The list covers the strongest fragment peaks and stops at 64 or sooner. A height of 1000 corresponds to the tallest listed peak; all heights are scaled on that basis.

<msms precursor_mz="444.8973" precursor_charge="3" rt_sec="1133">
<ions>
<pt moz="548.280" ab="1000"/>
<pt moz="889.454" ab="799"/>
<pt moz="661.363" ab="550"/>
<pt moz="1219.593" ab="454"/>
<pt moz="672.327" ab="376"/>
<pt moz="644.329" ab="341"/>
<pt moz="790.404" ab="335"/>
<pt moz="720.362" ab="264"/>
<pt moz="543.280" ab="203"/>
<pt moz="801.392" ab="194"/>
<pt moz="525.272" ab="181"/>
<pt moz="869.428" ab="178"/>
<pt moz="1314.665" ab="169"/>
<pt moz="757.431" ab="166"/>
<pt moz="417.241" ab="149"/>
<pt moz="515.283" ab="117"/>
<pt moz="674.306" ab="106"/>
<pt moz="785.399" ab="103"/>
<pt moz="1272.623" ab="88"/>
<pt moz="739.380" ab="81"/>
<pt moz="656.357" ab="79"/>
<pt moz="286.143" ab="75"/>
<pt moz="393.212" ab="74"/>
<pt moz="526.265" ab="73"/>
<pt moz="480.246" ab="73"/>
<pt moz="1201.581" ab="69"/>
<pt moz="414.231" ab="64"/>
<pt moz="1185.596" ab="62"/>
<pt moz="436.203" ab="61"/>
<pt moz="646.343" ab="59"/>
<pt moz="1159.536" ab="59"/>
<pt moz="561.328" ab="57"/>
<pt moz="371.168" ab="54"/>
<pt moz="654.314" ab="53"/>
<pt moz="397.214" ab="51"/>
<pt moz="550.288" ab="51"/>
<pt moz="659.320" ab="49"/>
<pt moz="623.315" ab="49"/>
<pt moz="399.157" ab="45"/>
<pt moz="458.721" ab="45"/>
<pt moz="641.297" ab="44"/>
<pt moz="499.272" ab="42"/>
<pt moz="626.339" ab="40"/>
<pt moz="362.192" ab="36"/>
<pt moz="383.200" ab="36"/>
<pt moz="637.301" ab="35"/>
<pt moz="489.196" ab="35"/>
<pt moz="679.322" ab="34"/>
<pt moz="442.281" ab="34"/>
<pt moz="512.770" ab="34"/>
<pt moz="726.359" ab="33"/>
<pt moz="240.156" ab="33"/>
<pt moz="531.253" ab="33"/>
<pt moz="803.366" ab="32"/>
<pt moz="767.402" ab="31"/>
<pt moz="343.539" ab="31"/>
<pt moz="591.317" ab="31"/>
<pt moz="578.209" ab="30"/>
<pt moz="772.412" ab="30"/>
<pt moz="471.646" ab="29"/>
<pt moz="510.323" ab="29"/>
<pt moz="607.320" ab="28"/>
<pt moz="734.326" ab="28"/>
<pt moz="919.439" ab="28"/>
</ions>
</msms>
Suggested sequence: REKEELMERL (near certain)
Mods: none; Theoretical neutral mass: 1331.6867 Da; Explained intensity: 51%; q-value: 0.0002; Measured neutral mass: 1331.670 Da; Order not fixed by the main ion series: R1-E2, E8-R9
Fragment ions: [(286.143, "b2"), (393.212, "b6^2"), (397.214, "b3-17"), (414.231, "b3"), (417.241, "y3"), (458.721, "b7^2"), (515.283, "a4"), (525.272, "b4-18"), (526.265, "b4-17"), (531.253, "y4-17"), (543.280, "b4"), (548.280, "y4"), (644.329, "y5-17"), (654.314, "b5-18"), (661.363, "y5"), (672.327, "b5"), (767.402, "b6-18"), (772.412, "y6-18"), (785.399, "b6"), (790.404, "y6"), (919.439, "y7"), (1159.536, "y9-17"), (1201.581, "b9")]

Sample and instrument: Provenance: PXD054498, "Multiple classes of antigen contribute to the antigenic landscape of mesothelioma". The sample is from Homo sapiens. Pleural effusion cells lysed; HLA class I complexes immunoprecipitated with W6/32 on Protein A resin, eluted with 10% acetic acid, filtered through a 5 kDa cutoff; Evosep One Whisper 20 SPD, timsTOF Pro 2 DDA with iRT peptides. The sample: material: pleural effusion cells; clinical group: epithelioid malignant pleural mesothelioma; extract: HLA class I peptides (W6/32 immunoprecipitation). Sample preparation did not include digestion with a protease. For these measurements the instrument was Bruker Daltonics timsTOF series.